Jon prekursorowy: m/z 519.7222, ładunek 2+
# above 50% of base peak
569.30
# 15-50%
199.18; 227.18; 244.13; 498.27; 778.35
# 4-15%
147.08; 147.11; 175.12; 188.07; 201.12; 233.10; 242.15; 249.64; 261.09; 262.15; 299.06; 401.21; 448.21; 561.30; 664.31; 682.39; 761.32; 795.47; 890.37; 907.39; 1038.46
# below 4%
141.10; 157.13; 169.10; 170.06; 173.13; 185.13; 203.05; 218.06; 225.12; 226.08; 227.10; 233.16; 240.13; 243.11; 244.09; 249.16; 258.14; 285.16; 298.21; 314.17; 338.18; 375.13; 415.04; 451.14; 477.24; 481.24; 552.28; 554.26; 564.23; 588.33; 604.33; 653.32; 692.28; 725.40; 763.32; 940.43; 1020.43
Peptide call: MENCLGESR (prob. 99%)
Chemical formula: C39H67N13O16S2
Intensity explained: 27%
Protein's organism: Homo sapiens
Observed mass: 1037.430 Da
Fragment ions: 175.12 (y(1)) | 233.10 (a(2)) | 261.09 (b(2)) | 262.15 (y(2)) | 375.13 (b(3)) | 448.21 (y(4)) | 561.30 (y(5)) | 664.31 (y(6)) | 761.32 (y(7)-NH3) | 778.35 (y(7)) | 890.37 (y(8)-NH3) | 907.39 (y(8))

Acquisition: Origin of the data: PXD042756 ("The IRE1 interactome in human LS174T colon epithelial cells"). Sample: Homo sapiens. Peptides were produced with trypsin as the protease. The measurements were made on Q Exactive. These are deconvoluted peaks, so an ion of higher charge, the precursor included, can appear at its 1+ m/z.